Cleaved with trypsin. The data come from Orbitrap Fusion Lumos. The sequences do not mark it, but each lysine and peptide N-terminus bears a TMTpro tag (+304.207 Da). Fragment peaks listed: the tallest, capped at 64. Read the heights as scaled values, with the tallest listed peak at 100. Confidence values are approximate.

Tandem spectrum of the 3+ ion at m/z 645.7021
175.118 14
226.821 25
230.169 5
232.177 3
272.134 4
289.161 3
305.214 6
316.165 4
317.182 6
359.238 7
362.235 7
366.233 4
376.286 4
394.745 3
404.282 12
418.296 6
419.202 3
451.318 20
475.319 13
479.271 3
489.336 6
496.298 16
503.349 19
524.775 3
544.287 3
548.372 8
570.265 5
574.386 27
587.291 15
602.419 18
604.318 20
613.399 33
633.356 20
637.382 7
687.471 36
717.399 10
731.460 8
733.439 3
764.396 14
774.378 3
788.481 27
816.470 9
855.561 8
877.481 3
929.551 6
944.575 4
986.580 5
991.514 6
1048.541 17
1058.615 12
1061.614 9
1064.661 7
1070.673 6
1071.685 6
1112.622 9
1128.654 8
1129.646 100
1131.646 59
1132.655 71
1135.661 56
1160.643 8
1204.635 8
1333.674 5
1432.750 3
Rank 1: VVVEGVGNLMHHIAR (0.99)
Modified residues: only the fixed ones | Chemical formula: C79[13C]7H144N24[15N]2O22S | Calculated mass: 1934.0845 Da | Precursor mass error: -0.0 ppm | Backbone bonds with an ion: 13 of 14 | Precursor neutral mass: 1934.084 Da | Residues the ladder does not order: I13-A14
Assigned peaks:
mz,ion
175.118,y1
305.214,intact tag
317.182,y5(2+)
359.238,y3
376.286,a1
404.282,b1
479.271,y4-NH3
496.298,y4
503.349,b2
524.775,y9(2+)
602.419,b3
633.356,y5
731.460,b4
764.396,y6
788.481,b5
877.481,y7
944.575,b7
991.514,y8
1048.541,y9
1058.615,b8
1204.635,y11
1333.674,y12
1432.750,y13
Looks chimeric with: GLVIPAFNR, charge 2, m/z 645.90; its peaks: y2 289.161, b2 475.319, b3 574.386, y5 604.318, b4 687.471, y6 717.399, y7 816.470, b6 855.561, y8 929.551